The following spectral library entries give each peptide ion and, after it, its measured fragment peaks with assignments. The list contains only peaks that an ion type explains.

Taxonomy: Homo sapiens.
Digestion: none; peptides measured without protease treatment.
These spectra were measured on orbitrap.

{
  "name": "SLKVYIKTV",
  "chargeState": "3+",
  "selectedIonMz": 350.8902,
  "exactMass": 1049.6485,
  "mz": [118.086,136.076,173.128,201.123,219.134,301.224,311.208,312.192,329.218,341.255,343.234,347.229,391.234,405.249,410.276,428.286,442.303,460.313,504.318,506.297,591.351,605.366,623.377,704.433],
  "abundance": [9,100,99,13,14,5,8,5,23,5,7,47,10,5,13,31,6,9,11,7,7,12,10,5],
  "label": ["y1","imm Y","a2","b2","y2","a3","b3-H2O","y5²⁺","b3","internal LKV","internal IKT","y3","internal KVY","internal YIK","b4-H2O","b4","y4-H2O","y4","internal LKVY","internal YIKT","b5","y5-H2O","y5","b6"]
}
Certainty: secure